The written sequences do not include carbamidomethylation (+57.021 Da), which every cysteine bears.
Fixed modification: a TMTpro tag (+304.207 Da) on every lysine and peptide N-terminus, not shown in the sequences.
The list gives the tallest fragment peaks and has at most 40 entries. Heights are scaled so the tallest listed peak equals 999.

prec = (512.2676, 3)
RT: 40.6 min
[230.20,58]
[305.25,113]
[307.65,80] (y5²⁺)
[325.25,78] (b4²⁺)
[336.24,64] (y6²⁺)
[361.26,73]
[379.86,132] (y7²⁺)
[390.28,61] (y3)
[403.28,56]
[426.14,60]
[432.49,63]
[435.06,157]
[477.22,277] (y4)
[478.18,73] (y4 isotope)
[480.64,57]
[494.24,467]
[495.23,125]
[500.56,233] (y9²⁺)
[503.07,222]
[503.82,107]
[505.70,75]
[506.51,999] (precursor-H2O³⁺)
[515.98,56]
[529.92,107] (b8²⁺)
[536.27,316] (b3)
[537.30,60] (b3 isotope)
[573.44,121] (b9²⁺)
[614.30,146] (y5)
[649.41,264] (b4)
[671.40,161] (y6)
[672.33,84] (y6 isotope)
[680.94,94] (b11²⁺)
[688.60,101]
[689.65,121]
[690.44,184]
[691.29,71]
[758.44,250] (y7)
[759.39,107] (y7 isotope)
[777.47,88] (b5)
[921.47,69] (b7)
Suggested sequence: SSGLQSGHSSQR, high, 99%
Mods: only the fixed ones
Chemical formula: C55[13C]7H104N20[15N]2O23
Theoretical neutral mass: 1533.7820 Da
Precursor error: -0.7 ppm
Bonds covered: 8 of 11
Protein: AF4/FMR2 family member 4 (AFF4, Q9UHB7)
Position in protein: 124-135
Protein's organism: Homo sapiens
Order not fixed by the main ion series: S1-G3, S10-Q11

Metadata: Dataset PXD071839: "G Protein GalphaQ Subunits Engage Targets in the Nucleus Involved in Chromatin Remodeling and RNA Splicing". Sample source (organism): Homo sapiens. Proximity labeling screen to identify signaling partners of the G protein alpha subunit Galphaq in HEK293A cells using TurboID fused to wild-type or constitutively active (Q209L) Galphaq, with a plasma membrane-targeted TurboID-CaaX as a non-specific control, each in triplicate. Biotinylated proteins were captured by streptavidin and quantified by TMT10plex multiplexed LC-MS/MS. The sample: strain: HEK293A; material: cells; extract: streptavidin pulldown of biotinylated proteins; multiplexed conditions: Galphaq(Q209L)-TurboID, Galphaq(wild type)-TurboID, TurboID-CaaX control. Enzymatic digestion was performed using trypsin. Tandem mass spectra were obtained on Orbitrap Fusion by means of CID fragmentation. The fragment scans are low resolution (about ±0.5 m/z).